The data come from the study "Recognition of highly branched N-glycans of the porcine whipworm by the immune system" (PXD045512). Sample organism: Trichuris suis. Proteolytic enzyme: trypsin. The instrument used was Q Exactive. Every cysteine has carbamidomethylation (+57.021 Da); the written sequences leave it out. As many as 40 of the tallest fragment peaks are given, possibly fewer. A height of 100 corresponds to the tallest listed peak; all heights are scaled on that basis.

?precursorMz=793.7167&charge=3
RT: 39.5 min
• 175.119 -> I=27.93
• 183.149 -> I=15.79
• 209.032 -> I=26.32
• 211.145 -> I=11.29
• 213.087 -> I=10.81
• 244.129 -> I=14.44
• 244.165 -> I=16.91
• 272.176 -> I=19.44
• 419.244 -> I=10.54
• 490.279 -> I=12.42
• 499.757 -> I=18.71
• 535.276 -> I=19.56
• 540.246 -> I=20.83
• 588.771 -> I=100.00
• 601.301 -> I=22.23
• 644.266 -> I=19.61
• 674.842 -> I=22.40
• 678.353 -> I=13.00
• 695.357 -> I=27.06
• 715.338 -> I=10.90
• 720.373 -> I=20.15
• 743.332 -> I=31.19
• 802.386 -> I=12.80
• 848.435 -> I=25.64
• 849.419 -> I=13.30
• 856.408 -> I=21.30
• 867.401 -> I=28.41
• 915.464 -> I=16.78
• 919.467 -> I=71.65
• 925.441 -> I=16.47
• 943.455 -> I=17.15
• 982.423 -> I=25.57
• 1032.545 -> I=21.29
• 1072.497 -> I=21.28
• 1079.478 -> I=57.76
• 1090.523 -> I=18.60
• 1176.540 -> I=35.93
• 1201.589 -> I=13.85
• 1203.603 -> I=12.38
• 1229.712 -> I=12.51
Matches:
1. FETEHVISFIPPDGDFELMR (99%)
Modifications: none | Monoisotopic mass: 2378.1253 Da | Mass error: +1.3 ppm | Bond coverage: 12 of 19 | Observed mass: 2378.128 Da | Order taken from the database: F1-H5, G14-D15, F16-E17, L18-M19
Interpreted peaks: {"175.119": "y1", "419.244": "y3", "695.357": "y5", "867.401": "y7", "982.423": "y8", "1079.478": "y9", "540.246": "y9++", "1176.540": "y10", "588.771": "y10++", "644.266": "b5", "743.332": "b6", "856.408": "b7", "943.455": "b8", "1090.523": "b9", "1203.603": "b10", "925.441": "b8-H2O", "1072.497": "b9-H2O", "715.338": "a6", "183.149": "internal-IP-CO", "211.145": "internal-IP", "213.087": "internal-PD"}